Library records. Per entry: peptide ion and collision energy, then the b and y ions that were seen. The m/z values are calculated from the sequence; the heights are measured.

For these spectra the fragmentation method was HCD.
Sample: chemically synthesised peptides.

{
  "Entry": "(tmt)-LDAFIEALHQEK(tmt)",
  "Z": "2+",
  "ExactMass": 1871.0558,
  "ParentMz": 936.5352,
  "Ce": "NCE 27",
  "ms2": [[343.25, 47, "b1+"], [376.28, 28, "y1+"], [458.28, 100, "b2+"], [505.32, 34, "y2+"], [529.32, 32, "b3+"], [633.38, 45, "y3+"], [676.39, 70, "b4+"], [770.44, 86, "y4+"], [789.47, 57, "b5+"], [918.51, 63, "b6+"], [954.56, 46, "y6+"], [989.55, 60, "b7+"], [1083.60, 36, "y7+"], [1102.63, 57, "b8+"], [1414.79, 48, "y10+"], [1529.82, 31, "y11+"]]
}

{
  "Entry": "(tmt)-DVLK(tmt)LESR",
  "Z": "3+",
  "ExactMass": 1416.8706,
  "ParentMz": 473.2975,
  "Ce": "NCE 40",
  "ms2": [[175.12, 56, "y1+"], [262.15, 100, "y2+"], [345.20, 47, "b1+"], [391.19, 9, "y3+"], [431.27, 7, "y5++"], [444.27, 39, "b2+"], [457.81, 91, "b4++"], [487.81, 13, "y6++"], [504.28, 13, "y4+"], [514.35, 33, "b5++"], [537.35, 47, "y7++"], [557.35, 26, "b3+"], [578.87, 46, "b6++"], [861.54, 4, "y5+"], [974.62, 4, "y6+"]]
}

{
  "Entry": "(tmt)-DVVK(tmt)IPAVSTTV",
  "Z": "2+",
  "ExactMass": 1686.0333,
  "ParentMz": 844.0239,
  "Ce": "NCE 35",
  "ms2": [[219.13, 15, "y2+"], [320.18, 2, "y3+"], [345.20, 26, "b1+"], [444.27, 18, "b2+"], [543.33, 16, "b3+"], [555.87, 12, "b6++"], [591.39, 100, "b7++"], [640.92, 63, "b8++"], [674.37, 10, "y7+"], [684.44, 43, "b9++"], [734.96, 20, "b10++"], [785.48, 13, "b11++"], [787.46, 2, "y8+"], [900.59, 22, "b4+"], [1013.68, 17, "b5+"], [1144.71, 3, "y9+"], [1181.77, 4, "b7+"], [1243.78, 2, "y10+"], [1280.83, 3, "b8+"], [1342.85, 2, "y11+"], [1367.87, 1, "b9+"]]
}

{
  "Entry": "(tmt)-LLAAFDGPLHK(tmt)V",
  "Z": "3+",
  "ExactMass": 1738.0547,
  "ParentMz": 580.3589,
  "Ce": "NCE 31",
  "ms2": [[118.09, 2, "y1+"], [306.71, 36, "y3++"], [343.25, 8, "b1+"], [363.25, 3, "y4++"], [411.77, 17, "y5++"], [440.28, 100, "y6++"], [456.34, 5, "b2+"], [475.34, 36, "y2+"], [497.80, 5, "y7++"], [527.38, 10, "b3+"], [598.41, 20, "b4+"], [612.40, 34, "y3+"], [632.87, 13, "b10++"], [642.37, 2, "y10++"], [698.91, 5, "y11++"], [725.49, 7, "y4+"], [745.48, 6, "b5+"], [822.54, 4, "y5+"], [860.51, 49, "b6+"], [879.56, 4, "y6+"], [917.53, 26, "b7+"], [994.59, 2, "y7+"], [1127.67, 11, "b9+"]]
}

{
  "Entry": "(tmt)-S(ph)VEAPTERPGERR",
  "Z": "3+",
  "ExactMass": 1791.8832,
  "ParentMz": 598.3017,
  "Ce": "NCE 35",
  "ms2": [[166.11, 1, "y2++"], [175.12, 100, "y1+"], [307.67, 4, "y5++"], [331.22, 10, "y2+"], [385.72, 11, "y6++"], [397.17, 11, "b1+"], [450.24, 3, "y7++"], [549.29, 10, "y9++"], [584.81, 23, "y10++"], [590.28, 12, "b8++"], [614.34, 11, "y5+"], [625.28, 12, "b3+"], [649.33, 4, "y11++"], [696.32, 9, "b4+"], [698.87, 8, "y12++"], [809.89, 8, "b12++"]]
}

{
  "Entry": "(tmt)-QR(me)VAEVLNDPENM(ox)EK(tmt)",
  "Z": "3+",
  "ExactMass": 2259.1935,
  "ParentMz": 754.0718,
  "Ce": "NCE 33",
  "ms2": [[376.28, 8, "y1+"], [383.70, 3, "y4++"], [414.25, 6, "b5++"], [463.78, 7, "b6++"], [496.75, 25, "y6++"], [505.32, 10, "y2+"], [520.33, 10, "b7++"], [554.26, 3, "y7++"], [577.35, 10, "b8++"], [634.86, 100, "b9++"], [652.35, 4, "y3+"], [683.39, 3, "b10++"], [747.91, 9, "b11++"], [766.40, 8, "y4+"], [804.93, 5, "b12++"], [827.49, 2, "b5+"], [878.45, 2, "b13++"], [895.44, 3, "y5+"], [926.56, 3, "b6+"], [992.49, 15, "y6+"], [1039.65, 3, "b7+"], [1107.52, 1, "y7+"], [1153.69, 5, "b8+"], [1221.56, 1, "y8+"], [1268.72, 13, "b9+"]]
}